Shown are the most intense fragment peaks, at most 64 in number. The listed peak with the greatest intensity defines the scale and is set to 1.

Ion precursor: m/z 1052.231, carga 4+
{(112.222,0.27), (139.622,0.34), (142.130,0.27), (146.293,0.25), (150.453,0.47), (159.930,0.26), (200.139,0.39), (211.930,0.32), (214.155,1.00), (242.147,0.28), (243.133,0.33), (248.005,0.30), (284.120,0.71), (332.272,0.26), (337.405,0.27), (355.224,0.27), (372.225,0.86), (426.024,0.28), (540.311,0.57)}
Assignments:
m/z 214.155: a2+
m/z 242.147: b2+
m/z 372.225: y4+
m/z 540.311: y6+
Match: QLLEAESEDAIIDIINQHDKDDDEEEEEEEAAPAPAGK
Match confidence: low
Close rivals: nothing close
Precursor neutral mass: 4204.895 Da

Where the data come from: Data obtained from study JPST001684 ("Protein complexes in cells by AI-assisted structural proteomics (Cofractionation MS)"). The specimen is from Bacillus subtilis subsp. subtilis str. 168. Conditions of this sample: strain: 168. Protein digestion was performed with trypsin. The peptides were measured on Q Exactive.